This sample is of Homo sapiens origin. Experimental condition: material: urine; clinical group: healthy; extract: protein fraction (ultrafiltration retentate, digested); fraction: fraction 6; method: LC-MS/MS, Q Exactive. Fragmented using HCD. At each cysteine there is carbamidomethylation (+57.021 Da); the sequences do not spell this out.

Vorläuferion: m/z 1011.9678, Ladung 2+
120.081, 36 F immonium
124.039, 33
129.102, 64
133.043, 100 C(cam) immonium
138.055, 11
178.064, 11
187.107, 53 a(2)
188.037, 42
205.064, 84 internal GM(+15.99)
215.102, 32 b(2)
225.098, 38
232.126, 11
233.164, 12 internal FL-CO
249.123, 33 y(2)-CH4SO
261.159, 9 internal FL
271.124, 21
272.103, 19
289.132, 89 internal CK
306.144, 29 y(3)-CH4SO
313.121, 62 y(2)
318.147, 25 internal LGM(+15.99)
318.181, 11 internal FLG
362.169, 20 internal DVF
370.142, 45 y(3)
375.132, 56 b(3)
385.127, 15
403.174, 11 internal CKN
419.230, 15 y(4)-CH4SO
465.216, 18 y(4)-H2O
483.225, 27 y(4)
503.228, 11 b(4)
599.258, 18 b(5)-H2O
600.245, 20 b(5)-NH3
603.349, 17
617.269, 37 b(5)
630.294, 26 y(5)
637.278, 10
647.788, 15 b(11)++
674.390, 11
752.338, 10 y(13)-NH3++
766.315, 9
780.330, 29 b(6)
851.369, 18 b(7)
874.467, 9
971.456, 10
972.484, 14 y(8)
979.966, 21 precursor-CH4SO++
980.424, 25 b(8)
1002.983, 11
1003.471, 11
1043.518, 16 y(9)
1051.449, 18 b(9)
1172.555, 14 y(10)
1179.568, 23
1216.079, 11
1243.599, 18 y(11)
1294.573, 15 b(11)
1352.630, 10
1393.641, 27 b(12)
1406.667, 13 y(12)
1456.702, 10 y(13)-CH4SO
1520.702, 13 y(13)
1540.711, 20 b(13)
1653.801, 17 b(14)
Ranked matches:
  DVCKNYAEAKDVFLGM(+15.99)F (99%)
Modifications: oxidation on M16 | Calculated mass: 2021.9227 Da | Error: -0.8 ppm | Share of listed intensity explained: 75% | Cleavages seen: 13 of 16 | From protein: Albumin (ALB, P02768) | Precursor neutral mass: 2021.921 Da